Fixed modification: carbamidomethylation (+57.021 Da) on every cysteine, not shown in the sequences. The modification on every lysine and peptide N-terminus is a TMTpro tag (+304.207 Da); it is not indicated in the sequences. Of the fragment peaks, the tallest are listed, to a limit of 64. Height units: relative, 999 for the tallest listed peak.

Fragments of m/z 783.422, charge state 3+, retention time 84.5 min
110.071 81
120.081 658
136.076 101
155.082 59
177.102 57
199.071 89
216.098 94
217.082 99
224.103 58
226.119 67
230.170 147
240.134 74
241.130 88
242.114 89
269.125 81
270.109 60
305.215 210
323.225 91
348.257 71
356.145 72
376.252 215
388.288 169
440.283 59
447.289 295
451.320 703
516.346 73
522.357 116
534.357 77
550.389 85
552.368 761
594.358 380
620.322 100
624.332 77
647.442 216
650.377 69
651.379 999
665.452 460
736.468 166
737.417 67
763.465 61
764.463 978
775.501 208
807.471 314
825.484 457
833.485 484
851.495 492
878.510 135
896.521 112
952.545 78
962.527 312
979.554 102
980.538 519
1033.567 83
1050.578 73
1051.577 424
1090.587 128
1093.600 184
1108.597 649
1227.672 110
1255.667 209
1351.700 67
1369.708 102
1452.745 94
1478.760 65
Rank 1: AAFGLSEAGFNT[-18.0106]ACLTK (confidence 85%); another sequence or form (confidence 15%)
PTMs: dehydration on T12 | Elemental formula: C93[13C]14H168N22[15N]4O30S | Share of listed intensity explained: 83% | Cleavages seen: 16 of 16 | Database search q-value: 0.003 | Species: Rattus norvegicus | Measured neutral mass: 2347.244 Da | Order taken from the database: none
Fragment matches: imm. F (120.081); int T[-18.0106]A (155.082); int SE-H2O (199.071); int SE (217.082); int NT[-18.0106]A (269.125); whole tag (305.215); a1 (348.257); b1 (376.252); b2 (447.289); y1 (451.320); y2-H2O (534.357); y2 (552.368); b3 (594.358); y3-H2O (647.442); b4 (651.379); y3 (665.452); a5 (736.468); b5 (764.463); y4-H2O (807.471); y4 (825.484); b6-H2O (833.485); b6 (851.495); y5-H2O (878.510); y5 (896.521); a7 (952.545); b7-H2O (962.527); y6 (979.554); b7 (980.538); b8-H2O (1033.567); b8 (1051.577); b9-H2O (1090.587); y7 (1093.600); b9 (1108.597); a10 (1227.672); b10 (1255.667); b11-H2O (1351.700); b11 (1369.708); b12 (1452.745)

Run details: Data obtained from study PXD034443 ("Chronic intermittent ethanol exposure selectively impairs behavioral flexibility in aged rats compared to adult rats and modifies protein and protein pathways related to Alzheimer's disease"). Sample origin: Rattus norvegicus. Sample details: material: hippocampus; time: young adult (8 weeks old at start); tmt mix: ethanol gavage and water gavage rats; fraction: 13. Proteolytic enzyme: trypsin. MS/MS acquired on Q Exactive HF.